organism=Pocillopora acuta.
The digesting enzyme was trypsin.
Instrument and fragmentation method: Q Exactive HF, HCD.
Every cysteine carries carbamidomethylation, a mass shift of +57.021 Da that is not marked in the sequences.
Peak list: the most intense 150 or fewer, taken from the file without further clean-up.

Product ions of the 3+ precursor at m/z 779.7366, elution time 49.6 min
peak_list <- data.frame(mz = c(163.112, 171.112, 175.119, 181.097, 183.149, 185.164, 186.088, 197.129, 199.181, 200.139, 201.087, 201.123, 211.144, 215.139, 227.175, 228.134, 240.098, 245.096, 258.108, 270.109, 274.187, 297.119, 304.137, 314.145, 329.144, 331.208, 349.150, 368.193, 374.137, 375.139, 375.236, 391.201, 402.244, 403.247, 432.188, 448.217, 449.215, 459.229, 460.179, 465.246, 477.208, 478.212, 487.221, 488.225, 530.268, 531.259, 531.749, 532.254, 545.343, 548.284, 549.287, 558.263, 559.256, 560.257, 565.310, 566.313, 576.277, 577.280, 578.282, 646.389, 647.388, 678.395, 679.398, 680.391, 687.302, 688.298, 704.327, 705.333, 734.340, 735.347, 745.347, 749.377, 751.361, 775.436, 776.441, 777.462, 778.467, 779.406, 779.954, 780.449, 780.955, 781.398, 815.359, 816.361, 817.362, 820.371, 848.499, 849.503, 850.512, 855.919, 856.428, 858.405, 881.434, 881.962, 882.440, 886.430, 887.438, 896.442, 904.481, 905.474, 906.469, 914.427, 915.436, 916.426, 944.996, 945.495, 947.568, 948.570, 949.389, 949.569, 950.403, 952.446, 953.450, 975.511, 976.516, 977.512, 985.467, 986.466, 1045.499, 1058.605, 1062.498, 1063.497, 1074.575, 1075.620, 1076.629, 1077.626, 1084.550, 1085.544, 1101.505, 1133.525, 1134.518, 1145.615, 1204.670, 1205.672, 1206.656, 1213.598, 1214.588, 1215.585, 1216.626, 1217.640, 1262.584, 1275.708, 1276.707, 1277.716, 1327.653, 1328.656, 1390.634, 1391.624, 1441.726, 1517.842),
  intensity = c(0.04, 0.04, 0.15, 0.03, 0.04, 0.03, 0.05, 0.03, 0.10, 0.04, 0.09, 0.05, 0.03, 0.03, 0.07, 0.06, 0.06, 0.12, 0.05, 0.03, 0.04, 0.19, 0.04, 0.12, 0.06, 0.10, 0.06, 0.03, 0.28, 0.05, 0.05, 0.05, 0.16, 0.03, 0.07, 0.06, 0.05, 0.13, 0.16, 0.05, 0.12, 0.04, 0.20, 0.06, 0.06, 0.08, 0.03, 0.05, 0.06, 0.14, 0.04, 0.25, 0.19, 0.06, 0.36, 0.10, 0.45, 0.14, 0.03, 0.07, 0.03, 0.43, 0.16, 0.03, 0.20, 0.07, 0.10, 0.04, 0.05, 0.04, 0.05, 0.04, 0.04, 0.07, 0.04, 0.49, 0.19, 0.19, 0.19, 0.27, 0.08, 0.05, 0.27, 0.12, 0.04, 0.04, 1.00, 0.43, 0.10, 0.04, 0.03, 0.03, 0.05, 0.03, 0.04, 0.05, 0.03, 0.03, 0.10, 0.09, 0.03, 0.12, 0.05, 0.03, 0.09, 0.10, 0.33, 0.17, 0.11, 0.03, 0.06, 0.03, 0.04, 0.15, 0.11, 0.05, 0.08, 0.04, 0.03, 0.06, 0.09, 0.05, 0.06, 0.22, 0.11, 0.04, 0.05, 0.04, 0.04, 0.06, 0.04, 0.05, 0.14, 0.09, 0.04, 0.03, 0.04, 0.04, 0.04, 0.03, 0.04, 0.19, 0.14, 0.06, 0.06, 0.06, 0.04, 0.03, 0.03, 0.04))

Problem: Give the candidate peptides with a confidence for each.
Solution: QGQYVPM(ox)EIAEQVAVIYAGVR
Chance of being right: 0.99
Other contenders: -

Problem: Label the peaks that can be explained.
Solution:
171.112,int VA
175.119,y_1
186.088,b_2
197.129,int VP
200.139,int QV-CO
201.087,int AE
228.134,int QV
240.098,int EQ-H2O
245.096,int PM(ox)
258.108,int EQ
274.187,y_2
297.119,b_3-NH3
314.145,b_3
329.144,int AEQ
331.208,y_3
349.150,int GQY
374.137,int PM(ox)E
375.139,int PM(ox)E 13C
391.201,int QYV
402.244,y_4
403.247,y_4 13C
448.217,int GQYV
449.215,a_4
460.179,b_4-NH3
477.208,b_4
478.212,b_4 13C
487.221,int PM(ox)EI
488.225,int PM(ox)EI 13C
548.284,y_5-NH3
549.287,y_5-NH3 13C
558.263,b_5-H2O
559.256,b_5-NH3
560.257,b_5-NH3 13C
565.310,y_5
566.313,y_5 13C
576.277,b_5
577.280,b_5 13C
578.282,b_5 13C2
678.395,y_6
679.398,y_6 13C
687.302,int PM(ox)EIAE
777.462,y_7
778.467,y_7 13C
820.371,b_7
848.499,y_8
849.503,y_8 13C
850.512,y_8 13C2
947.568,y_9
948.570,y_9 13C
949.569,y_9 13C2
1058.605,y_10-NH3
1062.498,b_9
1063.497,b_9 13C
1075.620,y_10
1076.629,y_10 13C
1077.626,y_10 13C2
1133.525,b_10
1204.670,y_11
1205.672,y_11 13C
1262.584,b_11
1275.708,y_12
1276.707,y_12 13C
1277.716,y_12 13C2
1390.634,b_12
1517.842,y_14
Apparently also in the isolation window: ILTVEDHYIEGGIGETVAAAVAEETGITVR (4+), giving b_2 227.175, y_3 375.236, y_5 545.343, y_6 646.389, y_7 775.436, y_9 975.511, y_10 1074.575, y_11 1145.615, b_12 1327.653